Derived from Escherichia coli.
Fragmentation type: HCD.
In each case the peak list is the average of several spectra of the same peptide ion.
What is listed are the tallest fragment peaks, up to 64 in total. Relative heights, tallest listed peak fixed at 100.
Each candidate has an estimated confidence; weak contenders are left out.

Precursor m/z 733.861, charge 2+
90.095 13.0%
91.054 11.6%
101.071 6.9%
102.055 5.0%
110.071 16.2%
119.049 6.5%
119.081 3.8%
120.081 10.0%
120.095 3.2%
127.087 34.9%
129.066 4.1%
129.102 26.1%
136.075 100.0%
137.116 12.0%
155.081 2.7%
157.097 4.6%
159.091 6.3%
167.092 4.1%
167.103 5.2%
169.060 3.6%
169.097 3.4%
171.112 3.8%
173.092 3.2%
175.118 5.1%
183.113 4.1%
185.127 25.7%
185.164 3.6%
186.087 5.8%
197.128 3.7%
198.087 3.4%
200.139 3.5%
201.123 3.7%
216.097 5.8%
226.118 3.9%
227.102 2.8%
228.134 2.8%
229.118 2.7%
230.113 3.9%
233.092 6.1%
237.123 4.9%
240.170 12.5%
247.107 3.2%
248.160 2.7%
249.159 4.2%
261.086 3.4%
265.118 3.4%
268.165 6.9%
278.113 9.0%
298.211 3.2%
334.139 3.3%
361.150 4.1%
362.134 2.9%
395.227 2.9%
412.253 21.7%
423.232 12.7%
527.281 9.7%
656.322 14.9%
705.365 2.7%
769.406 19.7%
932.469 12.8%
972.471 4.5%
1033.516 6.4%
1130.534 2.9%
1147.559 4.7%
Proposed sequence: GVYNTYIEDNLR(+10.01) (0.99)
PTMs: a heavy SILAC label on R12
Molecular formula: C58[13C]6H97N13[15N]4O22
Calculated monoisotopic mass: 1465.7077 Da
Share of listed intensity explained: 53%
Bonds covered: 10 of 11
Residues whose order the peaks leave open: G1-V2
Annotated peaks: 185.127 y_1 +R(+10.01); 298.211 y_2 +L; 412.253 y_3 +N; 527.281 y_4 +D; 656.322 y_5 +E; 769.406 y_6 +I; 932.469 y_7 +Y; 1033.516 y_8 +T; 1147.559 y_9 +N; 157.097 b_2 +GV; 395.227 y_3-17; 1130.534 y_9-17; 129.102 a_2; 198.087 int. NT-18; 200.139 int. NL-28; 216.097 int. NT; 228.134 int. NL; 237.123 int. TY-28; 247.107 int. TY-18; 265.118 int. TY; 278.113 int. YN; 102.055 Imm-E; 136.075 Imm-Y